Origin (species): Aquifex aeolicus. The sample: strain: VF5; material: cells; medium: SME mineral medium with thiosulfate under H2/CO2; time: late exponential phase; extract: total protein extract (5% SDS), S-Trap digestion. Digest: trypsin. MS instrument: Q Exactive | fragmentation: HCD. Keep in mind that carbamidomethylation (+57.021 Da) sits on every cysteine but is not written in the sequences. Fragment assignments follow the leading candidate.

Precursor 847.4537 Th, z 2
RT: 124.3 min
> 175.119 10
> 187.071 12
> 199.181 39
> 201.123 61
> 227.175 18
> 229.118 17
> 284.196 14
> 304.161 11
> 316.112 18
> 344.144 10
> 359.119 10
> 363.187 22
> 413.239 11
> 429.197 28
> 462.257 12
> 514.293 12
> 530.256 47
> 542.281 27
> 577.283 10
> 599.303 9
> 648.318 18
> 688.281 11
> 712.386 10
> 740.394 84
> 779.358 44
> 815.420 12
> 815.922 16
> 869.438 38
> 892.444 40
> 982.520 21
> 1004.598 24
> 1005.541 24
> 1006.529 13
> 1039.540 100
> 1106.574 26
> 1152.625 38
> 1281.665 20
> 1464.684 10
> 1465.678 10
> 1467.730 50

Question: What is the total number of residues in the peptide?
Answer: Residues: 15.

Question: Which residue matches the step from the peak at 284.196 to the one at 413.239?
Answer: Delta = 129.043; match: glutamate (E) (residue mass 129.043).

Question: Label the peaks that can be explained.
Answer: 175.12 = y1+; 304.16 = y2+; 530.26 = y4+; 740.39 = y6+; 869.44 = y7+; 982.52 = y8+; 1039.54 = y9+; 1152.63 = y10+; 1281.67 = y11+; 1467.73 = y13+; 227.18 = b2+; 284.20 = b3+; 413.24 = b4+; 542.28 = b5+; 712.39 = b7+; 199.18 = a2+; 187.07 = internal-GE; 316.11 = internal-GEE; 429.20 = internal-IGEE

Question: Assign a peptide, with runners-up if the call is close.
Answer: IIGEEIGLEPIPEER
Estimated confidence: 99%
Further peaks fit a co-eluting peptide: DIDDQTLIMADVSEK [z=2] - 229.12 = b2+; 344.14 = b3+; 363.19 = y3+; 462.26 = y4+; 577.28 = y5+; 648.32 = y6+; 688.28 = b6+; 779.36 = y7+; 892.44 = y8+; 1106.57 = y10+; 1464.68 = y13+